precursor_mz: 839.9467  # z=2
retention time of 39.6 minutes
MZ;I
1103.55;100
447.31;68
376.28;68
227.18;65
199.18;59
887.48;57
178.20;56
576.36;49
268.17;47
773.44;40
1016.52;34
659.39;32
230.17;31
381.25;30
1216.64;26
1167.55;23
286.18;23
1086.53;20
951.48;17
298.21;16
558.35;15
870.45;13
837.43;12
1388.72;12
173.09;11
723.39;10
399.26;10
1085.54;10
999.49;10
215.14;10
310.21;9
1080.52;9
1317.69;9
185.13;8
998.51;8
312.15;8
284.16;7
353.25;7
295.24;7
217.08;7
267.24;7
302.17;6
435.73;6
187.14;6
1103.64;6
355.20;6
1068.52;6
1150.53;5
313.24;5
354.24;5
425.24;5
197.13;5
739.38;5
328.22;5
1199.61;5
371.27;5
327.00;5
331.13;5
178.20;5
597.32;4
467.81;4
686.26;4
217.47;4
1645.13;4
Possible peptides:
1. ILATLSENNM(+15.99)EAK(+229.16) | 0.99
Modifications: oxidation on M10 and a TMT 6/10/11-plex tag on K13; Formula: C68[13C]4H124N17[15N]O25S; Calculated monoisotopic mass: 1677.8810 Da; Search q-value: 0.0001; Residues the ladder does not order: none
Fragment assignments:
internal AT: 173.09
internal LA: 185.13
internal TL-CO: 187.14
internal TL-H2O: 197.13
a_2+: 199.18
internal TL: 215.14
internal SE: 217.08
b_2+: 227.18
cleaved tag: 230.17
internal LAT-H2O: 268.17
internal TLS-H2O: 284.16
internal LAT: 286.18
b_3+: 298.21
internal TLS: 302.17
internal SEN: 331.13
a_4+: 371.27
y_1+: 376.28
b_4-H2O+: 381.25
b_4+: 399.26
y_2+: 447.31
y_3-H2O+: 558.35
y_3+: 576.36
y_4-CH4SO+: 659.39
y_4+: 723.39
y_5-CH4SO+: 773.44
y_5+: 837.43
y_6-CH4SO+: 887.48
y_6+: 951.48
y_7-CH4SO+: 1016.52
y_7+: 1080.52
y_8-CH4SO+: 1103.55
y_8-NH3+: 1150.53
y_8+: 1167.55
y_9-CH4SO+: 1216.64
y_10-CH4SO+: 1317.69
y_11-CH4SO+: 1388.72

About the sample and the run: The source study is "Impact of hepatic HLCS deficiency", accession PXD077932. In terms of species, the sample is from Mus musculus. Conditions of this sample: run type: fraction series; material: liver; genotype: Hlcs floxed; time: 24 h fasted; tmt mix: eGFP-injected control and iCre-injected Hlcs liver knockout; fraction: 16. The peptides come from proteins digested with trypsin. Spectra were acquired by HCD fragmentation; the instrument was Orbitrap Fusion Lumos.